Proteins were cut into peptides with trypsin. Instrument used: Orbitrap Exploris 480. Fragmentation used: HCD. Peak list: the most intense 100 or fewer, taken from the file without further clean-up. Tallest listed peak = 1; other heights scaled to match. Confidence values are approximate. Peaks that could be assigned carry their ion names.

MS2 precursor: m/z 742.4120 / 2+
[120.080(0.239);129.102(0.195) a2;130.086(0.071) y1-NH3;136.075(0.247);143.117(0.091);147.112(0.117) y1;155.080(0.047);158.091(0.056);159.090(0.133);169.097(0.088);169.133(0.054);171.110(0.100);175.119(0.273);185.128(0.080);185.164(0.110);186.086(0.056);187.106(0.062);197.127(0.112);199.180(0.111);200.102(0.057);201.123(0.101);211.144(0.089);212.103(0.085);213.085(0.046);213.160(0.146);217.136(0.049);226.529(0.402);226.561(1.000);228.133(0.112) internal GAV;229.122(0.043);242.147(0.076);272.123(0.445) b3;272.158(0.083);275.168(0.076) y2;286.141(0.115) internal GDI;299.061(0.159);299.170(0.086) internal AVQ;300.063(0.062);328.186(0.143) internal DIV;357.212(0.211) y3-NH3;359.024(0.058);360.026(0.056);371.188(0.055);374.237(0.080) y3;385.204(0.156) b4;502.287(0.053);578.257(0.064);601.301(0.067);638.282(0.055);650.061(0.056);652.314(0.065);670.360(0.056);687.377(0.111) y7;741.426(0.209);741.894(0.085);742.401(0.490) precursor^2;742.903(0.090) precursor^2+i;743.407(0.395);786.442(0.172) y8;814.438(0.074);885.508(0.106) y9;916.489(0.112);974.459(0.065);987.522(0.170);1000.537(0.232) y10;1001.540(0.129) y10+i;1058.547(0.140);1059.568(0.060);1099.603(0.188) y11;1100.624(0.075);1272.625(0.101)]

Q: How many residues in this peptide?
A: Its length is 15 residues.

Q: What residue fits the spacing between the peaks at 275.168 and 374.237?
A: It works out to 99.069, which fits valine (V) (residue mass 99.068).

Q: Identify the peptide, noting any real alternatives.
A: VGDIVDVVANGAVQK
Posterior probability: 99%

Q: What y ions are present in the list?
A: y1, y2, y3, y7, y8, y9, y10 and y11.

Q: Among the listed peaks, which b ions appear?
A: b3 and b4.

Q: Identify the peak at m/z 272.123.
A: What appears at m/z 272.123 is b3, namely the first 3 residues (VGD), charge 1+.

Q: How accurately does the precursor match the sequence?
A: Theoretical m/z 742.4094; mass error +3.5 ppm.